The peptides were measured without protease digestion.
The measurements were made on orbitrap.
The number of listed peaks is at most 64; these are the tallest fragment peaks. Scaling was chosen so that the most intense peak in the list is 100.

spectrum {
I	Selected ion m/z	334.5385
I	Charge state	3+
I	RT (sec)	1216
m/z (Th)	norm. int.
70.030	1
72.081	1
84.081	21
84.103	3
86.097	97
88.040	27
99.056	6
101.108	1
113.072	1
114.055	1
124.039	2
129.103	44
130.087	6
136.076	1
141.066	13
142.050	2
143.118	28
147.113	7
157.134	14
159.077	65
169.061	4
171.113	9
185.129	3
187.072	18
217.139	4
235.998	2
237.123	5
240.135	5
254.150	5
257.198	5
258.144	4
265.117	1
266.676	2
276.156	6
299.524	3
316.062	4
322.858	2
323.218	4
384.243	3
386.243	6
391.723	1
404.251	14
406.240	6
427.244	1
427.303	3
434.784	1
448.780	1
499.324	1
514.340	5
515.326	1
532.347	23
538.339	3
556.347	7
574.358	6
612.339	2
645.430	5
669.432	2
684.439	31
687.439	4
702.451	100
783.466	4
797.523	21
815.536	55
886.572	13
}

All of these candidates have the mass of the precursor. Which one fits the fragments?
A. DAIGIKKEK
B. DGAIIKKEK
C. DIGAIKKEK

Answer: A
Matched b and y ions by option: 11 for A, 8 for B and 8 for C.

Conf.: near certain
Peak identities: y6 = 702.451, imm L/I = 86.097, a2 = 159.077, y7 = 815.536, y1-H2O = 129.103, y6-H2O = 684.439, IG-CO internal = 143.118, a1 = 88.040, y4 = 532.347, imm K-NH3 = 84.081, y7-H2O = 797.523, b2 = 187.072, AI-CO internal = 157.134, y3 = 404.251, y8 = 886.572, IG internal = 171.113, y1 = 147.113, y3-H2O = 386.243, y2 = 276.156, y1-NH3 = 130.087, y4-H2O = 514.340, KK internal = 257.198, y5 = 645.430, y5^2 = 323.218, y2-H2O = 258.144, b2-H2O = 169.061, AI internal = 185.129, GIKK internal = 427.303, y4^2 = 266.676, y8-H2O^2 = 434.784, imm K = 101.108, IKKE internal = 499.324